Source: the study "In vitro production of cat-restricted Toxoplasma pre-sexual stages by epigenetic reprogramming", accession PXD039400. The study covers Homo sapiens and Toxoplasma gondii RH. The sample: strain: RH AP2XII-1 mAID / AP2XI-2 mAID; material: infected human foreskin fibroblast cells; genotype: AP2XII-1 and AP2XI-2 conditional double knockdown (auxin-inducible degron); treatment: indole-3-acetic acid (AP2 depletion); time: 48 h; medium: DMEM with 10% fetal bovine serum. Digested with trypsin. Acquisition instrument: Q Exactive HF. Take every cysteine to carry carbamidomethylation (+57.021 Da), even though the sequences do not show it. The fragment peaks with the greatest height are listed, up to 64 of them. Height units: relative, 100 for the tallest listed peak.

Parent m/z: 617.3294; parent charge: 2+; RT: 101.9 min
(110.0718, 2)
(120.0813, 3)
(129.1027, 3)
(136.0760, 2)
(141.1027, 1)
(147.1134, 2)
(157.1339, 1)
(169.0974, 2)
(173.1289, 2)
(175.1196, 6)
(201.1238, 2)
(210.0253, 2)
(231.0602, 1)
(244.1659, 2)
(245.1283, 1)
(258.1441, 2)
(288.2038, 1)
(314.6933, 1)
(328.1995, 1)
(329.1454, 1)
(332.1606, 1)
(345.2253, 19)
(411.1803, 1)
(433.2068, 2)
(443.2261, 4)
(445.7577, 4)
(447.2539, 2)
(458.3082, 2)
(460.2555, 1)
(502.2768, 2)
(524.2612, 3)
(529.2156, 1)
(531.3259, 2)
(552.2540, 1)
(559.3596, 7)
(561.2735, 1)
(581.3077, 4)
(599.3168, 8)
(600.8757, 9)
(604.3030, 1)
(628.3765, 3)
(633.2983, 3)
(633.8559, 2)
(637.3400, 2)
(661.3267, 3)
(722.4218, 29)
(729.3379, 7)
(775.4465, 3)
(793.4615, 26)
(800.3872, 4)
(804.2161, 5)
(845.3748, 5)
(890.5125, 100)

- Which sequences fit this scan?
  DDIPAYTLAVR
ID confidence: firm, 99%

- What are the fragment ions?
  immonium Y	136.0760
internal PA-CO	141.1027
internal PA	169.0974
y1	175.1196
b2	231.0602
y3-NH3	328.1995
internal PAY	332.1606
y3	345.2253
internal PAYT	433.2068
y8(2+)	445.7577
y4	458.3082
y5	559.3596
y6	722.4218
y7-H2O	775.4465
y7	793.4615
y8	890.5125

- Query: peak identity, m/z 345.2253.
  It is y3 at m/z 345.2253: the last 3 residues (AVR), charge 1+.